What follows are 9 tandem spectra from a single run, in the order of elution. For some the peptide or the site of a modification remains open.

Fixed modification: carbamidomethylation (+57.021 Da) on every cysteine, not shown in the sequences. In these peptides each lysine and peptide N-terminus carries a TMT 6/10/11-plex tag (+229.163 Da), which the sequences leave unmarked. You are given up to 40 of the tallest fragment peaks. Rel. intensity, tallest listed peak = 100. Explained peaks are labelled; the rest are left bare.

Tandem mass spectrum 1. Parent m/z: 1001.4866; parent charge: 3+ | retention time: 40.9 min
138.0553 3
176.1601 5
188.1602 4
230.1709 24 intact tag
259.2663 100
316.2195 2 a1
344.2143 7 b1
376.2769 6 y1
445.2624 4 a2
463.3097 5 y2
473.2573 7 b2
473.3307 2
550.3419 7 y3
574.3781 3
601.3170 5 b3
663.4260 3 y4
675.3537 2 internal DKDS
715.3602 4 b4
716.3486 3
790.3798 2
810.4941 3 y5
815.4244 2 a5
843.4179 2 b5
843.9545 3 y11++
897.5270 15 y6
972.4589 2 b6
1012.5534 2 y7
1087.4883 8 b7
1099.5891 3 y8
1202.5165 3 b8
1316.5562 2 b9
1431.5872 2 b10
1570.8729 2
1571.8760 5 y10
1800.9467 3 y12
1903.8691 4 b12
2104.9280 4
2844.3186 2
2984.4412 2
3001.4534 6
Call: NEQNQEDN[+0.9840]NDKDSN[+0.9840]SFISSK
Estimated confidence: very strong, 98%
Alternatives: none close
Chemical formula: C115[13C]12H199N30[15N]3O50 | Bond coverage: 18 of 19 | Source protein: Spore coat protein B (cotB, P07789) | Order not fixed by the main ion series: K11-D12

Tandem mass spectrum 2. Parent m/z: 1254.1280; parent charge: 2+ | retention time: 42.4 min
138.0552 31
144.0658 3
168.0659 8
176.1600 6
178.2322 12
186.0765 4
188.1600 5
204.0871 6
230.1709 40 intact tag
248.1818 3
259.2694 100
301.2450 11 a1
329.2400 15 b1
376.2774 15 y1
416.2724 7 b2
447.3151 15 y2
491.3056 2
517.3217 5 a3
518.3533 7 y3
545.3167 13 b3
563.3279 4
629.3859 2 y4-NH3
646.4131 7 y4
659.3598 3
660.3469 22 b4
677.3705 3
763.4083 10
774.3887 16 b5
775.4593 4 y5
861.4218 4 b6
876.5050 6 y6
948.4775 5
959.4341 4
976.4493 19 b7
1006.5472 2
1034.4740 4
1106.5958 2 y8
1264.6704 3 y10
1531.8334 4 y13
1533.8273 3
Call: VSEN[+0.9840]NSN[+0.9840]GPIGTTETEQAAK
Estimated confidence: weak, 55%
Alternatives: VSENN[+0.9840]SN[+0.9840]GPIGTTETEQAAK (weak, 45%)
The doubt is over which residue is modified.
Source protein: Catalase X (katX, P94377)

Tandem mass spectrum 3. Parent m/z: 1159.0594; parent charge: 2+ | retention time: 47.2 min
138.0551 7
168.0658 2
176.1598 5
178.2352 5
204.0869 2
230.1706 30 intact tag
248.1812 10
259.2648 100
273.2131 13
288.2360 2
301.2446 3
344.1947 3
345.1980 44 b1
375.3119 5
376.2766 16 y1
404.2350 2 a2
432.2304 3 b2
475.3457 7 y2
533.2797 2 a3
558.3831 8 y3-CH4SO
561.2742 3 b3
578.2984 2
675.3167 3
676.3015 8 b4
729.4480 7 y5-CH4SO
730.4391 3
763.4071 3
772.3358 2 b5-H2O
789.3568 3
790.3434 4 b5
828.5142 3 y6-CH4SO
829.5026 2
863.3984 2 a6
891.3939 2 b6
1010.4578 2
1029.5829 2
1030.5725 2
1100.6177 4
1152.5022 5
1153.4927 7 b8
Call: N[+0.9840]SEN[+0.9840]NTFDASNVGNM[+15.9949]VK
Estimated confidence: weak, 50%
Alternatives: N[+0.9840]SENN[+0.9840]TFDASNVGNM[+15.9949]VK (weak, 40%); N[+0.9840]SENNTFDASNVGNM[+15.9949]VK with an M+1 precursor (very weak, 5%)
Source protein: Uncharacterized protein YhcM (yhcM, P54597)

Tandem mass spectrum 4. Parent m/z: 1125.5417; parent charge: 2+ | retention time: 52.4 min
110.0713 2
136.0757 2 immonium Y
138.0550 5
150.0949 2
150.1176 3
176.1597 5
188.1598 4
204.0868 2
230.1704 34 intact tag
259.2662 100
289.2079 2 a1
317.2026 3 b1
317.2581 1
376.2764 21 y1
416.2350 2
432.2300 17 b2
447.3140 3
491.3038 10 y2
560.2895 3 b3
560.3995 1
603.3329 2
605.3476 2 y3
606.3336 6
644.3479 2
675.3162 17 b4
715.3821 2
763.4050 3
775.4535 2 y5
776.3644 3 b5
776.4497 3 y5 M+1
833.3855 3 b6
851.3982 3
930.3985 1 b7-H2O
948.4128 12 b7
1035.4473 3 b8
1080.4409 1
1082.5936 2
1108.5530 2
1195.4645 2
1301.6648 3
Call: SDQDTGN[+0.9840]SFYQGLNDK with an M+2 precursor
Estimated confidence: strong, 90%
Alternatives: none close
Chemical formula: C90[13C]8H148N22[15N]2O36 | Bond coverage: 12 of 15 | Source protein: Oligopeptidase PepF (pepF, O31605) | Order not fixed by the main ion series: F9-Q11, G12-L13

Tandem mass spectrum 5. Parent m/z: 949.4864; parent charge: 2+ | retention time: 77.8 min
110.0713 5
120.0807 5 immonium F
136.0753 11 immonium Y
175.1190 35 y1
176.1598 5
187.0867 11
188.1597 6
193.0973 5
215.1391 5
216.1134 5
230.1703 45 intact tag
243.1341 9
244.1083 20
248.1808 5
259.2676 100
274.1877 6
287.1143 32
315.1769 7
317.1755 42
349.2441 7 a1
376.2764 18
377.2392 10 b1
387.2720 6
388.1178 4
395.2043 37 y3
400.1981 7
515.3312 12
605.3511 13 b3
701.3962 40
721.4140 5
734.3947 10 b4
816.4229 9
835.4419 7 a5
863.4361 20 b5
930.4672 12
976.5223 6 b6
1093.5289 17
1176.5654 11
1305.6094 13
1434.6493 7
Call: FIDEEITTLPN[+0.9840]GYR
Estimated confidence: very strong, 98%
Alternatives: none close
Chemical formula: C83[13C]4H133N18[15N]O28 | Bond coverage: 7 of 13 | Source protein: Uncharacterized protein YwbC (ywbC, P39586) | Order not fixed by the main ion series: I2-D3, T7-N11, G12-Y13

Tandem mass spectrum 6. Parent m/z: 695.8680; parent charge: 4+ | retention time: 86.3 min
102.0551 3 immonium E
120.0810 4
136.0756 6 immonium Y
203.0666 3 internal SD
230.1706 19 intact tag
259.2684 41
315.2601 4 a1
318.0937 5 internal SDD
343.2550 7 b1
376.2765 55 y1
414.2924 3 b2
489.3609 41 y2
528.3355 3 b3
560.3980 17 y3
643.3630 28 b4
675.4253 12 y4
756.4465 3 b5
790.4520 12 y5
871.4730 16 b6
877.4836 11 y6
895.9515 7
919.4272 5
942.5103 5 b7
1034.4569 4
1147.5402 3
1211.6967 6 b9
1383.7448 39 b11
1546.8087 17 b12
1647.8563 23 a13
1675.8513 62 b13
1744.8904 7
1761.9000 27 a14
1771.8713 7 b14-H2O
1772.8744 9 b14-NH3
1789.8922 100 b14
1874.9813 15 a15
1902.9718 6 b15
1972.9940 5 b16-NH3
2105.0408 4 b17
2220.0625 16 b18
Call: IANDIDAIRGDYENLSDDALK with an M+1 precursor
Estimated confidence: very strong, 98%
Alternatives: none close
Chemical formula: C114[13C]8H197N29[15N]2O42 | Bond coverage: 18 of 20 | Source protein: Protein translocase subunit SecA (secA, P28366) | Order not fixed by the main ion series: I8-R9, G10-D11

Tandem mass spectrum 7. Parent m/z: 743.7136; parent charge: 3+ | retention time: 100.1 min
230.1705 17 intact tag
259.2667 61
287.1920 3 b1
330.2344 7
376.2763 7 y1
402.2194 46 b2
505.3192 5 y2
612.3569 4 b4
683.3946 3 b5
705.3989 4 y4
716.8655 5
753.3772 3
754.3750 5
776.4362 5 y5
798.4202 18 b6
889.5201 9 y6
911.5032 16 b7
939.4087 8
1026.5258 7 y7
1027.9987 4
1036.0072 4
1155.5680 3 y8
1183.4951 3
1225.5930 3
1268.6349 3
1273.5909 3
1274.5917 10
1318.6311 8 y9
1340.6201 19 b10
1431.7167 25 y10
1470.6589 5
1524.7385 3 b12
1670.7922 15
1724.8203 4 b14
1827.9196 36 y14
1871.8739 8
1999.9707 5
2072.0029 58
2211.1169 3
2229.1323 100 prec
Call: GDPIADLYEDIAAEEK with a sodium ion in place of a proton (+21.982 Da) (unlocalised)
Estimated confidence: strong, 90%
Alternatives: none close
Source protein: Protein CotJC (cotJC, Q45538)

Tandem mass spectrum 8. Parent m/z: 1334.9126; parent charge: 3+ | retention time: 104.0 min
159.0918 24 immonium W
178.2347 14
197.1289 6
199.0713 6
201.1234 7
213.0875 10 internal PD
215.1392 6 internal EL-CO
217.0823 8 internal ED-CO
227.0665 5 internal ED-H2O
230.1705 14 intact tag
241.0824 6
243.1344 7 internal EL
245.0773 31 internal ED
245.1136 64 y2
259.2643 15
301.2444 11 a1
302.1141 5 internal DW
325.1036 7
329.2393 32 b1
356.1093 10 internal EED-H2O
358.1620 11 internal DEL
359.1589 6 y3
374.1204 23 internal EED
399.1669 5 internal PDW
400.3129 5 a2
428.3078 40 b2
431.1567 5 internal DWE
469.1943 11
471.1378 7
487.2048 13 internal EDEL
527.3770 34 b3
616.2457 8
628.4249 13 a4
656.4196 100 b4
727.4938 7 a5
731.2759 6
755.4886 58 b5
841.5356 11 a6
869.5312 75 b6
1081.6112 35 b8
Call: VVVEVNPDWEEDDEEDWEDELDEELEDINPE
Estimated confidence: strong, 90%
Alternatives: none close
Chemical formula: C169[13C]4H249N36[15N]O72 | Bond coverage: 9 of 30 | Source protein: Spore coat protein E (cotE, P14016) | Order not fixed by the main ion series: P7-D8, W9-I28, P30-E31

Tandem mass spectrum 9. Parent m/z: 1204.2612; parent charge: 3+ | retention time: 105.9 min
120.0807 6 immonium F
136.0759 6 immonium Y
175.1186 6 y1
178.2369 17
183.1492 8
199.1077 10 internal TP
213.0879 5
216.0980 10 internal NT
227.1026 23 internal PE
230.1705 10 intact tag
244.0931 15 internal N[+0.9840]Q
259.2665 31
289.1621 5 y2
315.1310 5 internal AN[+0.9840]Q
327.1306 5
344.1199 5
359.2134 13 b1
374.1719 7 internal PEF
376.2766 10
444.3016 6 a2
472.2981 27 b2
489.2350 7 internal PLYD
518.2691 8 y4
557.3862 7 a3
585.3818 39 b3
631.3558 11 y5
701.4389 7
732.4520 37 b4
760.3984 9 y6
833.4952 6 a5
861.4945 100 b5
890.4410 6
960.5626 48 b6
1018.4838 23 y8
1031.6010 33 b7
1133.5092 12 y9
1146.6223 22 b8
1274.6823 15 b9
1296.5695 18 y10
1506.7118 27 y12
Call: ELLFEVAN[+0.9840]QLENTPEFPLYDEEELTQNR
Estimated confidence: strong, 90%
Alternatives: none close
Chemical formula: C158[13C]4H245N36[15N]O56 | Bond coverage: 18 of 27 | Source protein: GTPase Obg (obg, P20964) | Order not fixed by the main ion series: L10-F16, P17-L18, T25-Q26

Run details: Derived from Bacillus subtilis PY79. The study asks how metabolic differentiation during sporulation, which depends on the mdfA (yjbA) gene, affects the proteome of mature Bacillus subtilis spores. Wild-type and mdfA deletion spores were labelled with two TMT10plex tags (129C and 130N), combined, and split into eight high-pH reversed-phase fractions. Sample details: strain: PY79; material: mature spores; extract: high pH reversed-phase peptide fraction; fraction: 1. Digestion of the proteins employed trypsin. What were the spectra measured on? Orbitrap Fusion.